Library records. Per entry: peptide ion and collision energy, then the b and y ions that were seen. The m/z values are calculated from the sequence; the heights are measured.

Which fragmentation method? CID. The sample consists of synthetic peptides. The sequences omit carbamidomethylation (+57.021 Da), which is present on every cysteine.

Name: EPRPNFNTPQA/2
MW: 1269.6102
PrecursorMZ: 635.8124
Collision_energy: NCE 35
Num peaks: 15
218.114 4 y2
227.103 2 b2
315.166 100 y3
371.188 2 b6^2
383.204 4 b3
416.214 24 y4
428.209 4 b7^2
530.257 9 y5
571.291 13 y10^2
591.289 38 b10^2
594.299 4 b5
741.368 4 b6
855.411 4 b7
888.421 7 y8
956.458 44 b8

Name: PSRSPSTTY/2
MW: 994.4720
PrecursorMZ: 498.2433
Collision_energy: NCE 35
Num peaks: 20
182.081 26 y1
185.092 4 b2
283.129 43 y2
306.659 13 b6^2
341.193 15 b3
357.182 9 b7^2
384.177 50 y3
406.201 2 y7^2
407.706 100 b8^2
428.225 17 b4
449.717 7 y8^2
471.209 26 y4
525.278 6 b5
568.261 9 y5
612.310 22 b6
655.293 7 y6
713.358 50 b7
811.394 4 y7
814.405 41 b8
898.427 4 y8

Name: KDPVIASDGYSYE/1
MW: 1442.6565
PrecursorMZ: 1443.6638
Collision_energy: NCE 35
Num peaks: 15
553.334 29 b5
561.219 3 y4
624.372 26 b6
711.404 18 b7
733.268 5 y6
820.300 8 y7
826.430 100 b8
883.452 13 b9
891.337 32 y8
1004.421 21 y9
1046.515 53 b10
1133.547 34 b11
1200.542 55 y11
1296.611 29 b12
1315.569 21 y12

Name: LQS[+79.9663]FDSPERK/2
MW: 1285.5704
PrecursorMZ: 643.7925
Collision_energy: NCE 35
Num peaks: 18
242.150 20 b2
303.214 26 y2
366.188 1 y6^2
409.148 8 b3
432.257 2 y3
439.722 2 y7^2
523.221 26 y8^2
529.309 44 y4
556.217 2 b4
570.740 5 b9^2
616.341 100 y5
671.244 48 b5
731.368 17 y6
758.276 9 b6
878.437 39 y7
984.371 11 b8
1045.435 21 y8
1140.472 10 b9

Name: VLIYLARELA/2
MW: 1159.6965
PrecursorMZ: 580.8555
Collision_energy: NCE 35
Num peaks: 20
203.139 2 y2
213.160 6 b2
326.244 6 b3
332.182 2 y3
415.268 2 b7^2
474.779 10 y8^2
479.790 42 b8^2
488.283 11 y4
489.307 8 b4
531.321 4 y9^2
536.332 100 b9^2
559.320 30 y5
602.391 8 b5
672.404 10 y6
673.428 16 b6
829.529 10 b7
835.467 18 y7
948.551 13 y8
958.572 72 b8
1071.656 2 b9

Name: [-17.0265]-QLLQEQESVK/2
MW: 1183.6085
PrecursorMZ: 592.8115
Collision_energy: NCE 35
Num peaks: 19
225.123 3 b2
246.181 8 y2
295.661 2 y5^2
333.213 29 y3
338.207 29 b3
360.182 3 y6^2
424.211 52 y7^2
462.256 41 y4
466.266 41 b4
480.753 72 y8^2
537.295 23 y9^2
595.309 3 b5
719.357 100 y6
723.367 20 b6
847.416 37 y7
852.410 27 b7
939.442 9 b8
960.500 1 y8
1038.510 25 b9

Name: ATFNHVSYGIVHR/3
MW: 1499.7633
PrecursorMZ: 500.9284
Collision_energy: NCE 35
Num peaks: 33
173.092 4 b2
175.119 4 y1
206.127 5 y3^2
262.669 5 y4^2
291.180 9 y5^2
312.178 17 y2
372.711 9 y6^2
379.185 2 b7^2
411.246 49 y3
416.227 7 y7^2
434.203 2 b4
460.717 2 b8^2
465.761 8 y8^2
489.227 28 b9^2
524.330 10 y4
534.291 11 y9^2
545.769 6 b10^2
571.262 3 b5
581.352 27 y5
591.312 18 y10^2
595.304 3 b11^2
663.833 6 b12^2
664.847 100 y11^2
670.331 4 b6
715.370 9 y12^2
744.415 8 y6
757.363 7 b7
831.447 12 y7
920.426 3 b8
930.516 2 y8
977.448 13 b9
1090.532 5 b10
1189.600 1 b11